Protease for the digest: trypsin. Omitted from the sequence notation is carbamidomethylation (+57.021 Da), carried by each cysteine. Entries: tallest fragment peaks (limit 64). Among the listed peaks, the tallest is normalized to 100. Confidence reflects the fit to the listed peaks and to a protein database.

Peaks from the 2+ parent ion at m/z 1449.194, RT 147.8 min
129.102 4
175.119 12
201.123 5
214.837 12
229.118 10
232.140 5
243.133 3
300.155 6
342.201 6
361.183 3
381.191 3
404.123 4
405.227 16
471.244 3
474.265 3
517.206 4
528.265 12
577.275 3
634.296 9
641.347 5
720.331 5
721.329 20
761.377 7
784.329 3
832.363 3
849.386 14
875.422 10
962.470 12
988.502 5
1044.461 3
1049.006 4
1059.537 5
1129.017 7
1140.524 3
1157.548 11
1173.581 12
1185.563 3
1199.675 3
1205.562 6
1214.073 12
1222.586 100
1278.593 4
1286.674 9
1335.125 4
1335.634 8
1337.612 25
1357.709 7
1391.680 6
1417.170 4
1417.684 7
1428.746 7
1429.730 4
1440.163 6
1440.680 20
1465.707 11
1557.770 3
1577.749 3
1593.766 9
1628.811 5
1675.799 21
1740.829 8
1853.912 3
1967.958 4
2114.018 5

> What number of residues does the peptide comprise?
Its length is 25 residues.

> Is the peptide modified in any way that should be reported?
No modification to report.

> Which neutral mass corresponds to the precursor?
Subtract 1.00728 from the m/z and multiply the result by 2: 2896.373 Da.

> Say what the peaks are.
[(175.119, "y1 +R"), (405.227, "y3 +MV"), (577.275, "y5 +GD"), (634.296, "y6 +G"), (721.329, "y7 +S"), (849.386, "y8 +Q"), (962.470, "y9 +L"), (1222.586, "y11 +PY"), (1337.612, "y12 +D"), (1465.707, "y13 +K"), (1593.766, "y14 +Q"), (1740.829, "y15 +F"), (1853.912, "y16 +L"), (1967.958, "y17 +N"), (1049.006, "y18 2+ +E"), (1129.017, "y19 2+ +C"), (1185.563, "y20 2+ +I"), (1214.073, "y21 2+ +G"), (1278.593, "y22 2+ +E"), (1335.125, "y23 2+ +L"), (1391.680, "y24 2+ +I"), (229.118, "b2 +DI"), (342.201, "b3 +L"), (471.244, "b4 +E"), (528.265, "b5 +G"), (641.347, "b6 +I"), (1044.461, "b9 +CEN"), (1157.548, "b10 +L"), (1675.799, "b14"), (832.363, "y8-NH3"), (1205.562, "y11-NH3"), (1140.524, "b10-NH3"), (201.123, "a2"), (1440.680, "p-NH3 2+"), (243.133, "LE internal"), (300.155, "LEG internal"), (404.123, "CEN internal"), (517.206, "ICEN internal"), (1335.634, "y23 2+ 13C")]

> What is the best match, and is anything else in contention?
DILEGICENLFQKDPYLQSGGDMVR, 99%

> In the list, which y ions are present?
y1, y3, y5, y6, y7, y8, y9, y11, y12, y13, y14, y15, y16, y17, y18, y19, y20, y21, y22, y23 and y24.

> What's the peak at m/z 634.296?
The ion at m/z 634.296 is y6, corresponding to the last 6 residues (GGDMVR), charge 1+.

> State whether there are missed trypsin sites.
missed=1; after K13.